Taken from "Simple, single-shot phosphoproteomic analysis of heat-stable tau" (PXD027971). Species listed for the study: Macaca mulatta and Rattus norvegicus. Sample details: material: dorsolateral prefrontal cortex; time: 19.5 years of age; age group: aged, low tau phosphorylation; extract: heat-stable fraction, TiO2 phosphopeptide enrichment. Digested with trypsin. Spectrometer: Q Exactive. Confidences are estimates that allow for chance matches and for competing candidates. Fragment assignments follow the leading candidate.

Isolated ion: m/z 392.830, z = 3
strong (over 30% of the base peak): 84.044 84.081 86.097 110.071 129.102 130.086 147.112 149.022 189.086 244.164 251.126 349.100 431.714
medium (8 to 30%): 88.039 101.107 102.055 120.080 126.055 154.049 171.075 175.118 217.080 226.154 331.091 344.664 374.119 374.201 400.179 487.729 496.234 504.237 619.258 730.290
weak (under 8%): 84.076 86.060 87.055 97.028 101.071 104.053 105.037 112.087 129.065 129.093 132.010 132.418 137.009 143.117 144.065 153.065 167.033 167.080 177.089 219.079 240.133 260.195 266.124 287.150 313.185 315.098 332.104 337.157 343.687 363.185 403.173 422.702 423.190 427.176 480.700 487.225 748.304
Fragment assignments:
m/z 147.112: y1
m/z 244.164: y2
m/z 423.190: y6^2
m/z 480.700: y7^2
m/z 217.080: b2
m/z 332.104: b3
m/z 619.258: b5
m/z 129.102: y1-18
m/z 130.086: y1-17
m/z 226.154: y2-18
m/z 313.185: y3-98
m/z 374.201: y6-98^2
m/z 431.714: y7-98^2
m/z 496.234: y8-98^2
m/z 748.304: b6-18
m/z 189.086: a2
m/z 403.173: internal DMR
m/z 84.044: imm. E-18
m/z 84.081: imm. K-17
m/z 88.039: imm. D
m/z 101.107: imm. K
m/z 102.055: imm. E
m/z 104.053: imm. M
m/z 112.087: imm. R-17
m/z 120.080: imm. F
Rank 1: SEDMRFS(+79.97)PK
Conf.: very strong
Not ruled out: none
PTMs: phosphorylation on S7
Monoisotopic mass: 1175.4682 Da
Intensity explained: 54%
Cleavages seen: 5 of 8
Neutral mass: 1175.468 Da